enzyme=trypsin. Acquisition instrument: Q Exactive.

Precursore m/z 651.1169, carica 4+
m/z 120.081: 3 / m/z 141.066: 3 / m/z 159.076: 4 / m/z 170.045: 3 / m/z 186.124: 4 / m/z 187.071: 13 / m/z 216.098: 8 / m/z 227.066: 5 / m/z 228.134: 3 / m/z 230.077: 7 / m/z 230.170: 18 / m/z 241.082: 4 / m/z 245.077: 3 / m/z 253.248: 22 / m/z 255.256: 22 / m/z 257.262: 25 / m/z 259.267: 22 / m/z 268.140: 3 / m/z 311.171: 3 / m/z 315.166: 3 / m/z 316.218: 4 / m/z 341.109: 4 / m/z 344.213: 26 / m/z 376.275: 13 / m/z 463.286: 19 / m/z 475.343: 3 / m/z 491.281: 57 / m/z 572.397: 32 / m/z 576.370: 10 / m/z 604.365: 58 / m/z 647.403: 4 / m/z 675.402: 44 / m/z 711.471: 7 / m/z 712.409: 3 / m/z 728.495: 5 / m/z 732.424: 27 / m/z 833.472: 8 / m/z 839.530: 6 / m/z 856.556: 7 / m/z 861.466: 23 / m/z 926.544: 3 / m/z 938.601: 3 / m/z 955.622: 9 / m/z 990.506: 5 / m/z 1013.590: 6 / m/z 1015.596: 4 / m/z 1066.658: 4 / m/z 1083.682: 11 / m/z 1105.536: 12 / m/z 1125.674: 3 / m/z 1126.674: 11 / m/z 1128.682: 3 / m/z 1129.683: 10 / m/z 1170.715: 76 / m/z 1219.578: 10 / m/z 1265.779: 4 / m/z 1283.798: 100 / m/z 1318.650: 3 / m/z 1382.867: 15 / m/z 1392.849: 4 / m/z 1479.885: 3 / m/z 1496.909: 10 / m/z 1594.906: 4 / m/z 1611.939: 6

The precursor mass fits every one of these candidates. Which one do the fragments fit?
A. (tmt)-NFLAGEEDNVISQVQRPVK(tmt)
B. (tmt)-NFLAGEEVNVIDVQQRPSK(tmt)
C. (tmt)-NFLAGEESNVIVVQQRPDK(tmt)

Best fit: A

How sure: 99%
Marked peaks: immonium F (120.081) | internal GE-CO (159.076) | internal GE (187.071) | internal SQ (216.098) | internal ED-H2O (227.066) | internal QV (228.134) | internal DN (230.077) | tag ion (230.170) | internal ED (245.077) | internal SQV (315.166) | a1 (316.218) | b1 (344.213) | y1 (376.275) | a2 (463.286) | y2 (475.343) | b2 (491.281) | y3 (572.397) | a3 (576.370) | b3 (604.365) | a4 (647.403) | b4 (675.402) | y4-NH3 (711.471) | y4 (728.495) | b5 (732.424) | a6 (833.472) | y5-NH3 (839.530) | y5 (856.556) | b6 (861.466) | y6-NH3 (938.601) | y6 (955.622) | b7 (990.506) | y7-NH3 (1066.658) | y7 (1083.682) | b8 (1105.536) | y8 (1170.715) | b9 (1219.578) | y9-H2O (1265.779) | y9 (1283.798) | b10 (1318.650) | y10 (1382.867) | y11-NH3 (1479.885) | y11 (1496.909) | y12-NH3 (1594.906) | y12 (1611.939)